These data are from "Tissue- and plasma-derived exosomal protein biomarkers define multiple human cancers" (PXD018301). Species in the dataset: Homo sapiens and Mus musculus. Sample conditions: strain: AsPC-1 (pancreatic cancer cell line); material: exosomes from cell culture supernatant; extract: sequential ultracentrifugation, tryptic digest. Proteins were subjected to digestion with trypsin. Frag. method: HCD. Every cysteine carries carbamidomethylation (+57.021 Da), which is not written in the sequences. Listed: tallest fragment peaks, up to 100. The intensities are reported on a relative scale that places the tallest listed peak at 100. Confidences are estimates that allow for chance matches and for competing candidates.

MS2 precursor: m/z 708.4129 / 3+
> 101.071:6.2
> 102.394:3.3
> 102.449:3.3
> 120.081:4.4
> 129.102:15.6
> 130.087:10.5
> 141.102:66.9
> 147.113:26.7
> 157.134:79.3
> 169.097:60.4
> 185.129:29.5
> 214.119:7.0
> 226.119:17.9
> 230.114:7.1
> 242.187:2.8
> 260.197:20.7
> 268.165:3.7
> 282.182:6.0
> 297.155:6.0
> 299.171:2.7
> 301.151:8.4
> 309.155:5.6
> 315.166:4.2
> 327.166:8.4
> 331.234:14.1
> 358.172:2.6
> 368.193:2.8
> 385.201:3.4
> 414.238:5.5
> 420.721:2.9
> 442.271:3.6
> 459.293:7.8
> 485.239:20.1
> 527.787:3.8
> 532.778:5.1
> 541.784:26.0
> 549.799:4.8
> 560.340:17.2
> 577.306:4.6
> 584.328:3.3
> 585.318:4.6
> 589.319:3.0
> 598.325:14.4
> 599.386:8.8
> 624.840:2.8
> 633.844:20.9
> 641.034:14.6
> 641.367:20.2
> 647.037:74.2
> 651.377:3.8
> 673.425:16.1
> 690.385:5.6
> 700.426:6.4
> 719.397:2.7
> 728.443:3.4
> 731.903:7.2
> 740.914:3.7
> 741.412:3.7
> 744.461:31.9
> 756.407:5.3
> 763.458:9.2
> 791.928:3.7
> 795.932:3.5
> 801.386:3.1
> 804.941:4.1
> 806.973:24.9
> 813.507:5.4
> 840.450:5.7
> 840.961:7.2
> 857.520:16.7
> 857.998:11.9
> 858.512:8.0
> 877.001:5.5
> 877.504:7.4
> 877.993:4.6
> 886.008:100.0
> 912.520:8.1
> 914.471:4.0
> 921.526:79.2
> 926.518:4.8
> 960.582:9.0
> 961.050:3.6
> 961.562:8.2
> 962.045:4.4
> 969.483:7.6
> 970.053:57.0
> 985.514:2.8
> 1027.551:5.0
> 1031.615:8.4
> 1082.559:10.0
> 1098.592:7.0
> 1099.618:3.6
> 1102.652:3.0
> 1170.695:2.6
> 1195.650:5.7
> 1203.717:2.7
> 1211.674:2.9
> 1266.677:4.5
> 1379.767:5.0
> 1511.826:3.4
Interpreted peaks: immonium Q at 101.071 | y1-H2O at 129.102 | y1-NH3 at 130.087 | int. PA-CO at 141.102 | y1 at 147.113 | a2 at 157.134 | int. PA at 169.097 | b2 at 185.129 | int. PAG at 226.119 | int. TQ at 230.114 | y2-H2O at 242.187 | y2 at 260.197 | b3 at 282.182 | int. TQA at 301.151 | int. PAGT at 327.166 | y3 at 331.234 | int. ALTQ at 414.238 | y4-NH3 at 442.271 | y4 at 459.293 | int. PAGTSA at 485.239 | y5 at 560.340 | b12^2 at 577.306 | b7 at 598.325 | b13-H2O^2 at 624.840 | b13^2 at 633.844 | y19^3 at 647.037 | y6 at 673.425 | b14^2 at 690.385 | y7 at 744.461 | y14^2 at 763.458 | y15^2 at 806.973 | y17-H2O^2 at 877.001 | y17-H2O^2 13C at 877.504 | y17^2 at 886.008 | y18-H2O^2 at 912.520 | y18^2 at 921.526 | y19-H2O^2 at 961.050 | y19^2 at 970.053 | b13 at 1266.677 | b14 at 1379.767
Sequence: ALPAGTSAQRAELIALTQALK
Match probability: 98%
Molecular formula: C93H163N27O29
Monoisotopic mass: 2122.2110 Da
Precursor mass error: +2.8 ppm
Matched intensity: 72%
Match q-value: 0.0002
Precursor neutral mass: 2122.217 Da
Order not fixed by the main ion series: A1-L2, G5-T6, A8-E12